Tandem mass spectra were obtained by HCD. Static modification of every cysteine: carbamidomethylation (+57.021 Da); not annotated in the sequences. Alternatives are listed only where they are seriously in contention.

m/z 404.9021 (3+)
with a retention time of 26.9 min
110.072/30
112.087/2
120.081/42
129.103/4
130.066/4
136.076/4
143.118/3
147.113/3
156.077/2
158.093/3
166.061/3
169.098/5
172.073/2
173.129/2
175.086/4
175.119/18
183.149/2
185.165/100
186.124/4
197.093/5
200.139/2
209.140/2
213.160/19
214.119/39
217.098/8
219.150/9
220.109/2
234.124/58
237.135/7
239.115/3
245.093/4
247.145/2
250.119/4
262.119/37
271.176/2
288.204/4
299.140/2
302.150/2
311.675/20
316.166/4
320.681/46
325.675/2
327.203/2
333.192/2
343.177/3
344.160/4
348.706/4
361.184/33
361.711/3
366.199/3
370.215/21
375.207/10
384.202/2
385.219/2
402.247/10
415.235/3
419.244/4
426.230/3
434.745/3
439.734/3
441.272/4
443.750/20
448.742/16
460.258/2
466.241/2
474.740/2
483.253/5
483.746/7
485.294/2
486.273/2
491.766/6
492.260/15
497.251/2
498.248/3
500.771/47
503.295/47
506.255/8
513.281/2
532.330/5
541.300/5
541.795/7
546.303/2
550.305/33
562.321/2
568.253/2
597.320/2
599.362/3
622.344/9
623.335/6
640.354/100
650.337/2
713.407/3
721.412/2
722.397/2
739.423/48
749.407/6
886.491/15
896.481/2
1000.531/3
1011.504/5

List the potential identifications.
IVNFVHTNLR (99%)

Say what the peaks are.
imm(H) (110.072); imm(R-NH3) (112.087); imm(F) (120.081); y1-NH3 (158.093); y1 (175.119); a2 (185.165); internal VN-CO (186.124); internal VH-CO (209.140); b2 (213.160); internal VN (214.119); internal FV-CO (219.150); internal NF-CO (234.124); internal VH (237.135); internal HT (239.115); internal FV (247.145); internal NF (262.119); y2-NH3 (271.176); y2 (288.204); y5-H2O 2+ (311.675); y5 2+ (320.681); b3 (327.203); y6 2+ (370.215); internal FVH (384.202); y3-NH3 (385.219); y3 (402.247); y7-H2O 2+ (434.745); y7 2+ (443.750); internal VNFV (460.258); internal HTNL (466.241); y4-NH3 (486.273); y8-H2O 2+ (491.766); y8-NH3 2+ (492.260); internal NFVH (498.248); y8 2+ (500.771); y4 (503.295); y9-H2O 2+ (541.300); y9-NH3 2+ (541.795); y9 2+ (550.305); y5-H2O (622.344); y5 (640.354); y6-H2O (721.412); y6-NH3 (722.397); y6 (739.423); y7 (886.491); y8 (1000.531)

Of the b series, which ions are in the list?
b2 and b3.

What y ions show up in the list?
y1, y2, y3, y4, y5, y6, y7, y8 and y9.

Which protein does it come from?
Large ribosomal subunit protein uL4 (RPL4, P36578), residues 36 to 45.

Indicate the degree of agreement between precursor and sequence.
The deviation from the calculated m/z of 404.8998 is +5.7 ppm.